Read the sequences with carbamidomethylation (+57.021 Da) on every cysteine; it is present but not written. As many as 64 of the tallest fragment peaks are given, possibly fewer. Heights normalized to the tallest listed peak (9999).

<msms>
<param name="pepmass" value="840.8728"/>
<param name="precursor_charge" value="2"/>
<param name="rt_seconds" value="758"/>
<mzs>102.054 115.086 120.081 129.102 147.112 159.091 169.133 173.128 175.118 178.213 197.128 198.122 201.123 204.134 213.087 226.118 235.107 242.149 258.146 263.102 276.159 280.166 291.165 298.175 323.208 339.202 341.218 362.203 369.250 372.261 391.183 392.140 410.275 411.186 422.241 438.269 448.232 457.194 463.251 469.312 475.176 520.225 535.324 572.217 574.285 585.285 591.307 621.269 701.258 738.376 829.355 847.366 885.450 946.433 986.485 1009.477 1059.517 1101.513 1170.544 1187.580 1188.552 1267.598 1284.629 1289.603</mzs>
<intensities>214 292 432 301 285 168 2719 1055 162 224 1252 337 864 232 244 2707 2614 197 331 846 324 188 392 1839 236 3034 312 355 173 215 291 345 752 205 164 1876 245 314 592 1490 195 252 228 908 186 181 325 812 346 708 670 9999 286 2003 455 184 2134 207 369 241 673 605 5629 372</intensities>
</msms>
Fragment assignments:
| m/z | ion |
|---|---|
| 147.112 | y1 |
| 204.134 | y2 |
| 291.165 | y3 |
| 362.203 | y4 |
| 463.251 | y5 |
| 591.307 | y6 |
| 738.376 | y7 |
| 885.450 | y8 |
| 986.485 | y9 |
| 1101.513 | y10 |
| 1188.552 | y11 |
| 1289.603 | y12 |
| 263.102 | b2 |
| 392.140 | b3 |
| 129.102 | y1-H2O |
| 574.285 | y6-NH3 |
| 1170.544 | y11-H2O |
| 475.176 | b4-H2O |
| 235.107 | a2 |
| 102.054 | Imm-E |
| 120.081 | Imm-F |
Call: DFETSDTFFQTASGK (confidence 99%)
Modifications: none | Error: -0.3 ppm | Intensity explained: 18% | Bonds covered: 13 of 14 | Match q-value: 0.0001 | Order not fixed by the main ion series: D1-F2

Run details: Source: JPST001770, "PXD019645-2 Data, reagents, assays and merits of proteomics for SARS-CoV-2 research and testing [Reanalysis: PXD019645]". Digested with trypsin. Spectrometer: Orbitrap Fusion Lumos.